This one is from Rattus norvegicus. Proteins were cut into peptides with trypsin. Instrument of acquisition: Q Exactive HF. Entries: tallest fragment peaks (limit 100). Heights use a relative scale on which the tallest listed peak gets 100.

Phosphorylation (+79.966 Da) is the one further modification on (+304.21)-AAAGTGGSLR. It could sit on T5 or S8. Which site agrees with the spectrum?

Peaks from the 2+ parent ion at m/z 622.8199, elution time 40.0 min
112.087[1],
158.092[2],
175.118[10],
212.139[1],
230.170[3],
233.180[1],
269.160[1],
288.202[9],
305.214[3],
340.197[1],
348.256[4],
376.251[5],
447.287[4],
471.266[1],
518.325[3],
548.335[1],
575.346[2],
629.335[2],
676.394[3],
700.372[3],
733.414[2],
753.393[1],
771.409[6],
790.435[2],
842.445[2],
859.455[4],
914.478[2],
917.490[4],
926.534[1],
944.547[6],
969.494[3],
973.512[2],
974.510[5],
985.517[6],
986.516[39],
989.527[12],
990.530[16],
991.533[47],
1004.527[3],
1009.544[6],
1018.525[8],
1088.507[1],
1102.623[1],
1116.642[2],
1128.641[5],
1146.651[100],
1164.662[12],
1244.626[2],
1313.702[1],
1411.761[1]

Site assignment: S8 ((+304.21)-AAAGTGGS(+79.97)LR). The signal assigned to b5+ at 676.394, b6+ at 733.414 and b7+ at 790.435 is compatible with S8 and not with T5.

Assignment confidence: 0.99
What each peak is: 112.087 = R-NH3 immonium, 158.092 = y1-NH3+, 175.118 = y1+, 288.202 = y2+, 305.214 = intact tag, 348.256 = a1+, 376.251 = b1+, 447.287 = b2+, 471.266 = y5-H3PO4+, 518.325 = b3+, 575.346 = b4+, 629.335 = y7-H3PO4+, 676.394 = b5+, 700.372 = y8-H3PO4+, 733.414 = b6+, 771.409 = y9-H3PO4+, 790.435 = b7+, 859.455 = b8-H3PO4+, 1244.626 = precursor+